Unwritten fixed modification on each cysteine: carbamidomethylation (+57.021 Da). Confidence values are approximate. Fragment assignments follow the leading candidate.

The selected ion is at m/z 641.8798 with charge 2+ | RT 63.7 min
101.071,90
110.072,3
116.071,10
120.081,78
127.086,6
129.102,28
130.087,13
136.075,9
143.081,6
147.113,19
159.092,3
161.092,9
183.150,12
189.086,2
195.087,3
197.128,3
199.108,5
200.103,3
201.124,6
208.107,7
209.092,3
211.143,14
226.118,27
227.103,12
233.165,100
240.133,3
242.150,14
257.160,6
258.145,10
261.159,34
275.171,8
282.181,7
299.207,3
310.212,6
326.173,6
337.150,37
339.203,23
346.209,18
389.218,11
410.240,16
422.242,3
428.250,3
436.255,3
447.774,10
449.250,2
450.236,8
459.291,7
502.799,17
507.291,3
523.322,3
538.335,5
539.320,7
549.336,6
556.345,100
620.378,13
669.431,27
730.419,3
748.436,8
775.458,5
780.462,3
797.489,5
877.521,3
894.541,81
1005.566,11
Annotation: 101.071 = Q immonium, 120.081 = F immonium, 129.102 = y1-H2O, 130.087 = y1-NH3, 147.113 = y1, 183.150 = int(LP-CO), 200.103 = int(AQ), 211.143 = int(LP), 226.118 = int(QP), 233.165 = a2, 242.150 = int(LQ), 257.160 = y2-H2O, 258.145 = y2-NH3, 261.159 = b2, 275.171 = y2, 282.181 = int(PLA), 339.203 = int(LQP), 346.209 = y3, 389.218 = b3, 410.240 = int(PLAQ), 436.255 = int(PQLP), 447.774 = y8++, 459.291 = y4, 539.320 = y5-NH3, 549.336 = int(PQLPL), 556.345 = y5, 620.378 = int(PQLPLA), 669.431 = y6, 780.462 = y7-NH3, 797.489 = y7, 877.521 = y8-NH3, 894.541 = y8, 1005.566 = y9-NH3
Sequence: FLQPQLPLAQK [0.99]
Modifications: none
Elemental formula: C61H99N15O15
Cleavages seen: 9 of 10
Protein: Uncharacterized protein (DPMN_044579, A0A9D4HYY8)
Position in protein: 51-61
Observed mass: 1281.745 Da
Order not shown by the fragments: F1-L2

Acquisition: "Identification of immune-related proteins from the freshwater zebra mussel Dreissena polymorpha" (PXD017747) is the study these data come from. Origin (species): Dreissena polymorpha. The sample was digested using trypsin. Measured on Q Exactive HF.